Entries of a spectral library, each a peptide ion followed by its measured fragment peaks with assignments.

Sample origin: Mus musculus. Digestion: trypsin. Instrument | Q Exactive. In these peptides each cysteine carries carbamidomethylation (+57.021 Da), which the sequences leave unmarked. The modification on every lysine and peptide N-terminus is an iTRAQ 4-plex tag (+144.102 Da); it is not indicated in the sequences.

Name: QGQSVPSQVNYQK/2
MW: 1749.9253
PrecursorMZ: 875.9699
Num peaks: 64
101.071 9 imm(Q)
136.075 9 imm(Y)
145.108 57 tag ion
162.135 9
175.119 13
185.091 7 int. PS
202.118 5
214.118 6 int. VN
216.098 7 int. QS
228.182 16
245.172 19 a1
246.193 7
250.118 6 int. NY-28
273.168 52 b1
278.113 5 int. NY
291.214 78 y1
295.140 29 int. PSQ-18
297.155 5
313.150 33 int. PSQ
325.151 6
330.189 13 b2
347.215 15
377.183 5 int. VNY
384.223 7
401.263 22 y2-18
402.246 37 y2-17
412.219 17 int. QSVP
419.273 41 y2
430.253 34 a3
441.220 6 b3-17
458.248 71 b3
481.241 6
500.258 7
509.236 7
510.242 13
515.271 11
517.285 26 a4
526.260 18 int. PSQVN
527.269 100 b4-18
545.280 80 b4
547.297 6
582.337 55 y3
592.322 5
598.343 13
599.328 12
614.333 5
616.354 30 a5
626.338 46 b5-18
627.331 15
644.348 35 b5
661.331 6
679.352 17 y4-17
689.324 8 int. PSQVNY
696.380 44 y4
707.349 8
795.446 20 y5
834.410 6
906.477 7 y6-17
923.506 6 y6
956.489 6 b8
993.508 7 y7-17
1010.537 7 y7
1090.567 15 y8-17
1107.591 55 y8
Confidence in the match: 0.99

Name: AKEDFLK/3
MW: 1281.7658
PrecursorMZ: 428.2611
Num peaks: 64
101.071 4
110.071 13
120.081 11 imm(F)
129.102 4
145.108 28 tag ion
175.119 11
188.151 6 a1
216.146 9 b1
228.182 8
230.678 7
240.098 4
244.675 5 b2(2+)
246.157 5
246.193 4
258.193 4
291.215 81 y1
295.199 19
301.199 11
309.197 18 b3(2+)
315.215 5
329.231 6
330.718 5
341.018 6
344.242 6
359.242 10
365.708 7
366.209 9
366.710 100 b4(2+)
373.745 4
376.194 10
376.267 5
386.289 8 y2-18
388.268 25
404.299 26 y2
414.284 13
426.247 4
433.283 6
438.284 13
440.245 7 b5(2+)
445.290 4
460.288 4
473.284 7
487.300 9
488.297 4
512.318 13
513.253 7
517.272 4 int. KED
534.321 9 y6(2+)
536.340 4
539.333 6
551.368 28 y3
568.861 17
569.839 32
588.311 25
602.382 4
666.395 6 y4
732.414 9 b4
735.381 5
795.438 6 y5
833.477 15
848.463 4
923.533 5
992.613 4
994.570 12
Confidence in the match: 0.99

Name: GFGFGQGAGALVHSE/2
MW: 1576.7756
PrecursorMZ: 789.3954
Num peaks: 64
110.071 100 imm(H)
120.081 8 imm(F)
136.076 5
145.109 15 tag ion
156.077 3
159.091 4
166.061 6
174.139 3
175.119 15
186.087 5 int. GQ
197.103 4 int. HS-28
202.130 13 b1
209.140 5 int. VH-28
220.108 5
225.098 24 int. HS
235.093 7 y2
237.135 18 int. VH
243.109 4 int. GQG
257.125 4 int. QGA
258.192 4
278.175 4
291.215 11
314.148 4 int. GQGA
321.203 7 a2
324.167 3 int. VHS
348.234 4
349.199 9 b2
354.140 37 y3-18
370.210 3
372.150 38 y3
388.268 4
398.200 17
406.220 26 b3
433.717 9
453.211 7 y4-18
462.228 8
471.222 4 y4
508.289 4
525.295 20 a4
553.289 25 b4
610.309 19 b5
627.341 11
646.279 5
672.371 5
690.388 4
710.374 9 a6
725.378 7
738.368 35 b6
795.391 33 b7
838.433 10 a8
849.403 4 b8-17
866.429 22 b8
905.436 6 b9-18
906.424 5 b9-17
923.449 61 b9
932.523 7
966.492 17 a10
976.477 4 b10-18
977.460 5 b10-17
994.485 66 b10
1047.548 4
1079.566 3
1107.570 23 b11
1206.640 7 b12
Confidence in the match: 0.99

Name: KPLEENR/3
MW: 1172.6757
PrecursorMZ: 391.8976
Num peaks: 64
101.088 8
102.055 9 imm(E)
110.071 45
112.087 17 imm(R-17)
133.043 9
136.076 15
145.108 69 tag ion
145.114 10
149.023 54
158.092 31 y1-17
163.118 12
175.119 97 y1
183.149 38
190.053 10
194.625 24
195.158 72
211.144 22
216.146 83
226.119 14
228.182 33
232.141 9
243.134 7
252.138 37
255.109 15
272.135 24 y2-17
272.171 12
289.162 45 y2
291.215 100
300.228 14
301.199 21
304.210 7
318.123 12
329.193 10
330.262 9
335.150 12
340.186 15 int. PLE
348.236 20
350.696 16
360.185 40
362.252 8
363.219 7
364.694 14
371.216 9
374.252 13
377.197 13
378.246 11
388.268 8
402.247 7
418.204 23 y3
448.233 17
469.230 8 int. PLEE
486.243 31
492.223 7
515.295 10
547.247 30 y4
559.265 23
575.260 35
637.387 12
640.340 7
660.331 35 y5
673.345 32
740.357 9 y6-17
757.384 60 y6
885.479 11
Confidence in the match: 0.99

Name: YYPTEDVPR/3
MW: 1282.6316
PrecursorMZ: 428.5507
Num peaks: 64
102.055 16 imm(E)
110.071 11
120.081 20
130.065 6
136.076 29 imm(Y)
140.082 9
145.108 38 tag ion
147.065 9
149.045 27
158.092 12 y1-17
159.092 44
170.060 13
175.119 60 y1
187.108 10
193.097 6
207.113 55
212.139 6
216.145 13
219.149 6
222.124 7
225.043 5
228.182 7
255.145 53 y2-17
272.171 77 y2
280.178 15 a1
282.209 21
287.219 6
291.215 58
302.664 15
308.172 62 b1
312.169 21
315.214 20
324.986 12
332.171 6
339.723 15
341.017 100
359.028 83
371.240 69 y3
373.219 5
376.690 7
378.247 19
400.303 5
405.258 5
406.240 6
419.310 11
421.257 13
422.252 7
425.748 17
435.268 56
438.284 6
443.241 8 a2
450.246 9
461.266 17
471.236 56 b2
486.267 43 y4
492.294 16
496.784 11
521.284 9
597.299 14 y5-18
615.310 26 y5
621.342 46
651.326 11 b4-18
716.356 7 y6
777.423 6
Confidence in the match: 0.99